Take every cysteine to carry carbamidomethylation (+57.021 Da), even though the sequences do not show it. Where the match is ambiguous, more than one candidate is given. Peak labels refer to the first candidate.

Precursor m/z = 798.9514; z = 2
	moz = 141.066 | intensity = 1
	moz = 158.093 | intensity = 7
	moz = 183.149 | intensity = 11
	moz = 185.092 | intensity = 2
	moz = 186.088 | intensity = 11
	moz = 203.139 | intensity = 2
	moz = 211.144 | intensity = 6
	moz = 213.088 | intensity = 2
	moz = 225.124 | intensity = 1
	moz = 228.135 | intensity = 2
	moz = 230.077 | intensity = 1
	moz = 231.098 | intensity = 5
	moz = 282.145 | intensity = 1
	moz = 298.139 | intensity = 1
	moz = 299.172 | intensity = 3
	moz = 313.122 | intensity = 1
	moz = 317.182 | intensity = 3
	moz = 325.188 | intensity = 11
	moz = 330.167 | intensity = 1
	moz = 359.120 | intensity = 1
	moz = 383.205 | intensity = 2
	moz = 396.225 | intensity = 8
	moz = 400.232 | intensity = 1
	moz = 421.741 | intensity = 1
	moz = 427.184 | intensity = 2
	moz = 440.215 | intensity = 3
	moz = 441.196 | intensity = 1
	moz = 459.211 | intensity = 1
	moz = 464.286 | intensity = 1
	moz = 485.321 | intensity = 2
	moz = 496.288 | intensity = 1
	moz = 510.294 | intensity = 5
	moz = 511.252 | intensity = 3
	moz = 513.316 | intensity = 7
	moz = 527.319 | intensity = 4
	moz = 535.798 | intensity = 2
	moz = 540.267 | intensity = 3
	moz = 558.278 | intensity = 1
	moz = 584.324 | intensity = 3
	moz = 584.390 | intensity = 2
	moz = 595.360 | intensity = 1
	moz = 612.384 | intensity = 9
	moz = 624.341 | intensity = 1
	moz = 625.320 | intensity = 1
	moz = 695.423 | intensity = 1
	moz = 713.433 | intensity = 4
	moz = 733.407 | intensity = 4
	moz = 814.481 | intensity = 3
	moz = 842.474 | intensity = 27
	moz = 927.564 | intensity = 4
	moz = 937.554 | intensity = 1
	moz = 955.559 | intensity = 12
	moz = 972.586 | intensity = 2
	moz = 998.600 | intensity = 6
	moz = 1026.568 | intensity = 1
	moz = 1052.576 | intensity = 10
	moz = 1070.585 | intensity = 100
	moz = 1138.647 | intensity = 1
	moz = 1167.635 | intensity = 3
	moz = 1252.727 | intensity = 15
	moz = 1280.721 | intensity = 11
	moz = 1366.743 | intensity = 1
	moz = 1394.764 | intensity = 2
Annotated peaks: 203.139: y2, 317.182: y3, 527.319: y5, 400.232: b4, 513.316: b5, 612.384: b6, 713.433: b7, 842.474: b8, 421.741: b8++, 955.559: b9, 1070.585: b10, 535.798: b10++, 1167.635: b11, 584.324: b11++, 1280.721: b12, 1394.764: b13, 733.407: b14++, 299.172: y3-H2O, 510.294: y5-NH3, 624.341: y6-H2O, 625.320: y6-NH3, 383.205: b4-NH3, 496.288: b5-NH3, 595.360: b6-NH3, 695.423: b7-H2O, 937.554: b9-H2O, 1052.576: b10-H2O, 485.321: a5, 584.390: a6, 814.481: a8, 927.564: a9, 1252.727: a12, 158.093: NA-CO internal, 183.149: PI-CO internal, 185.092: DP-CO internal, 186.088: NA internal, 211.144: PI internal, 213.088: DP internal, 228.135: IN internal, 231.098: TE internal, 325.188: PIN internal, 330.167: VTE internal, 396.225: PINA internal, 440.215: DPIN internal, 459.211: TEID internal
Interpretation: GSRVIVTEIDPINAL, 99%
Modifications: none; Precursor error: -0.0 ppm; Explained intensity: 91%; Bond coverage: 11 of 14; Taxon: Caenorhabditis elegans; Residues whose order the peaks leave open: G1-V4

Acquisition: The specimen is from Caenorhabditis elegans. Experimental condition: strain: syp-4::ha(ie29); gfp::cosa-1(meIs8); genotype: HA-tagged SYP-4, GFP-tagged COSA-1; material: meiotic nuclei from germline; time: young adult (48 hours after L1); medium: peptone-enriched nematode growth medium with E. coli OP50; treatment: bait: anti-HA antibody (SYP-4::HA); extract: anti-HA immunoprecipitation, in-gel digestion. The peptides result from digestion with chymotrypsin.